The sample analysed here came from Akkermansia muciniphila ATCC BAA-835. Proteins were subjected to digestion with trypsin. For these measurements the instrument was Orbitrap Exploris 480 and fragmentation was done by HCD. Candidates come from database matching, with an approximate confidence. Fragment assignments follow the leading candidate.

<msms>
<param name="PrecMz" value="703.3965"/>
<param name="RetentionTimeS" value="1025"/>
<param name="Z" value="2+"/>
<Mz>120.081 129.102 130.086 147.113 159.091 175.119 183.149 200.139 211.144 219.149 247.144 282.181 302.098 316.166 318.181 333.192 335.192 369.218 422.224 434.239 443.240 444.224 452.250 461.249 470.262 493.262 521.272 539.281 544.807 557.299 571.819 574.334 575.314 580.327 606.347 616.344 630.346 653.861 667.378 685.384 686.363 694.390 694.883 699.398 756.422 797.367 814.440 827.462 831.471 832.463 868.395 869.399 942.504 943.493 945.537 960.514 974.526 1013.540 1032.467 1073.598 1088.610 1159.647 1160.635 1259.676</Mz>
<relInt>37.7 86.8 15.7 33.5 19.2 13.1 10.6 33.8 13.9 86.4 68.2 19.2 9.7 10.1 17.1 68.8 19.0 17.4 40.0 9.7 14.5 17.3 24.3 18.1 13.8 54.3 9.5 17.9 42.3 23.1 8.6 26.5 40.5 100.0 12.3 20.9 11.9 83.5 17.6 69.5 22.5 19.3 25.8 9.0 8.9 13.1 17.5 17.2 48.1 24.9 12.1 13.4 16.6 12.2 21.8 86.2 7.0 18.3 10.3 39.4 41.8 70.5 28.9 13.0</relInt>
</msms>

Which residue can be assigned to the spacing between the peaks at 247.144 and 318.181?
The observed gap, 71.037, agrees with the residue mass of alanine (A), 71.037.

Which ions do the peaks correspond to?
y1 +K at 147.113; y2 +W at 333.192; y3 +Q at 461.249; y4 +I at 574.334; y6 +KE at 831.471; y7 +E at 960.514; y8 +K at 1088.610; y8^2 at 544.807; y9 +A at 1159.647; y9^2 at 580.327; y10^2 +F at 653.861; b2 +VF at 247.144; b3 +A at 318.181; b5 +KE at 575.314; b7 +KE at 832.463; b8 +I at 945.537; b9 +Q at 1073.598; b10 +W at 1259.676; b10^2 at 630.346; y1-H2O at 129.102; y1-NH3 at 130.086; y2-NH3 at 316.166; y3-H2O at 443.240; y3-NH3 at 444.224; y7-H2O at 942.504; y7-NH3 at 943.493; y9-NH3^2 at 571.819; b7-H2O at 814.440; a2 at 219.149; prec-H2O^2 at 694.390; prec-NH3^2 at 694.883; int(AK) at 200.139; immonium F at 120.081; immonium W at 159.091

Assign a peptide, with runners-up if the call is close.
VFAKEKEIQWK
Confidence in the match: secure, 99%